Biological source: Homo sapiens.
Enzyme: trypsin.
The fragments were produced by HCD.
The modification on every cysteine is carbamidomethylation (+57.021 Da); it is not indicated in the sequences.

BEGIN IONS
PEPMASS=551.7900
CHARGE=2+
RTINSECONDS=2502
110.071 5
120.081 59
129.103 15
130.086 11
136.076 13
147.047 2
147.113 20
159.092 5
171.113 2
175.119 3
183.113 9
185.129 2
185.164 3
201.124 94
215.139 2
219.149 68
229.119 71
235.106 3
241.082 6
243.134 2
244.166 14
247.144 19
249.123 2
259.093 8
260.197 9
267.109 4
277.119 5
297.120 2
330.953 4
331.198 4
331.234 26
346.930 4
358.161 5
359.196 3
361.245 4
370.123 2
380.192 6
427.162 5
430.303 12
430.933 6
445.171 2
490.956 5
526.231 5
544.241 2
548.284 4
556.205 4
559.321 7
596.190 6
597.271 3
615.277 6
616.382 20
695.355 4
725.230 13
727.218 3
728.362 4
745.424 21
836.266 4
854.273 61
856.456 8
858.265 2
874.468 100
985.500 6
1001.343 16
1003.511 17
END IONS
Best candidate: VEQ[+0.9840]EWVAIK (0.90)
PTMs: deamidation on Q3
Elemental formula: C51H79N11O16
Mass error: -4.7 ppm
Cleavages seen: 8 of 8
Source protein: Dual specificity tyrosine-phosphorylation-regulated kinase 1A (DYRK1A, Q13627)
Residues: 180-188
Neutral mass: 1101.565 Da
Residues the ladder does not order: none
What each peak is:
874.468 → y7
201.124 → a2
229.119 → b2
331.234 → y3
745.424 → y6
147.113 → y1
616.382 → y5
1003.511 → y8
129.103 → y1-H2O
430.303 → y4
130.086 → y1-NH3
260.197 → y2
259.093 → EQ[+0.9840] internal
856.456 → y7-H2O
241.082 → EQ[+0.9840]-H2O internal
985.500 → y8-H2O
427.162 → Q[+0.9840]EW-H2O internal
358.161 → b3
159.092 → W immonium
445.171 → Q[+0.9840]EW internal
544.241 → Q[+0.9840]EWV internal
171.113 → VA internal
185.129 → AI internal